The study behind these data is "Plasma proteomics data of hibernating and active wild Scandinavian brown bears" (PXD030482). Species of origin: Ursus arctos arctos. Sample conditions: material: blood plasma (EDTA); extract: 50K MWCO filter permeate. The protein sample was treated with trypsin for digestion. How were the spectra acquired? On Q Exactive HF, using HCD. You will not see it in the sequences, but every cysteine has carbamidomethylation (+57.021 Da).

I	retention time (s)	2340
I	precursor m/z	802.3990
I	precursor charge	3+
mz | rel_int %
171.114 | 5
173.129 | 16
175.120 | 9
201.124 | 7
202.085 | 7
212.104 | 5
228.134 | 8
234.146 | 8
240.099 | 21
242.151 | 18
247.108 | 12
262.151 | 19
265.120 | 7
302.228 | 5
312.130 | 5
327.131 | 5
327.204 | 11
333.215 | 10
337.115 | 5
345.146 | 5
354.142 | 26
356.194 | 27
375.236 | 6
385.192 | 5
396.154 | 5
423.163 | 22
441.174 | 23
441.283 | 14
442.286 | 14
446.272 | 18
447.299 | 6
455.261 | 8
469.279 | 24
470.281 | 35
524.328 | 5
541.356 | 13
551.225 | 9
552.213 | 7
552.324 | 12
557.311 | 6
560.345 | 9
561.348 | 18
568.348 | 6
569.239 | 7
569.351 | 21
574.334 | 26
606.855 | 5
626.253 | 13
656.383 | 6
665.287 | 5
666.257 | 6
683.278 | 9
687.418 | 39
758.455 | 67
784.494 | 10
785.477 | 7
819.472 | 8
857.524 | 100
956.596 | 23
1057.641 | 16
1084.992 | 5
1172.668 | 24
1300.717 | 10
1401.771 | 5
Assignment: (-17.03)-QQNSQGGFSSTQDTVVALQALSR, probability 0.99
Mods: cyclisation to pyroglutamate on the N-terminus | Elemental formula: C100H161N31O38 | Intensity explained: 62% | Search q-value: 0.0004
Annotation: 175.120 is y1, 262.151 is y2, 375.236 is y3, 446.272 is y4, 574.334 is y5, 687.418 is y6, 758.455 is y7, 857.524 is y8, 956.596 is y9, 1057.641 is y10, 1172.668 is y11, 1300.717 is y12, 1401.771 is y13, 240.099 is b2, 354.142 is b3, 441.174 is b4, 569.239 is b5, 626.253 is b6, 683.278 is b7, 557.311 is y5-NH3, 337.115 is b3-NH3, 423.163 is b4-H2O, 551.225 is b5-H2O, 552.213 is b5-NH3, 666.257 is b7-NH3, 212.104 is a2, 171.114 is internal VA, 173.129 is internal TV-CO, 201.124 is internal TV, 202.085 is internal NS, 242.151 is internal LQ